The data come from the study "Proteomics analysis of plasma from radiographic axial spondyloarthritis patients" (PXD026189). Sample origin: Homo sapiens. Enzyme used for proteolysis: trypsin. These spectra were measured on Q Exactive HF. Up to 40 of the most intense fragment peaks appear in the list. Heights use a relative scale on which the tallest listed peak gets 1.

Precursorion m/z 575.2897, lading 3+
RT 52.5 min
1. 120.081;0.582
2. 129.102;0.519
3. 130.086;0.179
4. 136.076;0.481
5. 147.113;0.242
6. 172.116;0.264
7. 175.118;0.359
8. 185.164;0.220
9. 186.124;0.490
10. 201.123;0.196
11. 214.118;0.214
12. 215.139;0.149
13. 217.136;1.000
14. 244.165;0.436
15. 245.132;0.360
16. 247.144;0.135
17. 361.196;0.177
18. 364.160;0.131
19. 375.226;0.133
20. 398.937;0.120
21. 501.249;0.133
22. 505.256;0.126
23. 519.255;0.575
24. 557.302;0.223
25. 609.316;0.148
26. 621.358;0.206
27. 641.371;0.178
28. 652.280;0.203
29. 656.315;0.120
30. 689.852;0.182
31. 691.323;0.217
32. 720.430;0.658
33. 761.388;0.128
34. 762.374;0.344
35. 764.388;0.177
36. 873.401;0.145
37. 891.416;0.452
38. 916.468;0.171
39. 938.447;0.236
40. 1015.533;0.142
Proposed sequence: MLTPEHVFIHPGW(diox)K (prob. 85%)
Modified residues: dioxidation on W13 | Monoisotopic mass: 1722.8552 Da | Bonds covered: 7 of 13 | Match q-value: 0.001 | Protein: Complement C1s subcomponent (C1S, P09871) | Taxon: Homo sapiens | Neutral mass: 1722.847 Da | Stretches of unproven order: M1-L2, P4-H6, F8-I9, P11-W13
Ions assigned:
- immonium F, 120.081
- y1-H2O, 129.102
- y1-NH3, 130.086
- y1, 147.113
- a2, 217.136
- b2, 245.132
- internal PEH, 364.160
- y4-H2O, 501.249
- y4, 519.255
- y5, 656.315
- y11(2+), 689.852
- b6-H2O, 691.323
- y7, 916.468
- y8, 1015.533